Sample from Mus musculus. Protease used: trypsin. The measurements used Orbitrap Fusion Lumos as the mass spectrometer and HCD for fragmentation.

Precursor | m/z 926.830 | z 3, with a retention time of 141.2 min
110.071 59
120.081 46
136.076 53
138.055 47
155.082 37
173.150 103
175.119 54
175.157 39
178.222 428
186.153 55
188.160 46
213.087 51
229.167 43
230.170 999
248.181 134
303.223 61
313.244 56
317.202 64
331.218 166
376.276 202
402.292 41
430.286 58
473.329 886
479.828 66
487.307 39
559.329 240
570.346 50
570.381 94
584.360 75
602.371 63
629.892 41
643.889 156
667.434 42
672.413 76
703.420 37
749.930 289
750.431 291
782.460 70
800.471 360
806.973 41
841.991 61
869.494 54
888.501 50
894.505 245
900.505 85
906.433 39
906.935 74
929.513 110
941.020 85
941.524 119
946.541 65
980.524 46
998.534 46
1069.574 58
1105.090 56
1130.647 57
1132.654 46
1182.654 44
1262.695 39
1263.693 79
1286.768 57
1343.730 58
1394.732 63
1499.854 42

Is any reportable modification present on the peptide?
Yes, the peptide carries a TMT 6/10/11-plex tag on the N-terminus, a TMT 6/10/11-plex tag on K7, phosphorylation on S13 and a TMT 6/10/11-plex tag on K18.

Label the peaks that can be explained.
- y1 +K[TMT6plex], 376.276
- y2 +P, 473.329
- y3 +E, 602.371
- y4 +T, 703.420
- b1 +[TMT6plex]-T, 331.218
- b2 +V, 430.286
- b3 +E, 559.329
- b4 +L, 672.413
- b5 +Q, 800.471
- b6 +E, 929.513
- b7 +K[TMT6plex], 1286.768
- b7 2+, 643.889
- b9 2+ +PD, 749.930
- b11 2+ +LA, 841.991
- y3-H2O, 584.360
- y6-H3PO4, 869.494
- y7-H3PO4, 998.534
- y8-H3PO4, 1069.574
- y9-H3PO4, 1182.654
- y11-H3PO4, 1394.732
- b5-H2O, 782.460
- b13-H3PO4 2+, 941.020
- a1, 303.223
- a2, 402.292
- int PD, 213.087
- int EK[TMT6plex], 487.307
- int K[TMT6plex]PD, 570.346
- tag ion, 230.170
- b9 2+ 13C, 750.431
- b13-H3PO4 2+ 13C, 941.524

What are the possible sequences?
[TMT6plex]-TVELQEK[TMT6plex]PDLAES[Phospho]PTEPK[TMT6plex], probability 0.99

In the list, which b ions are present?
b1, b2, b3, b4, b5, b6, b7, b9 and b11.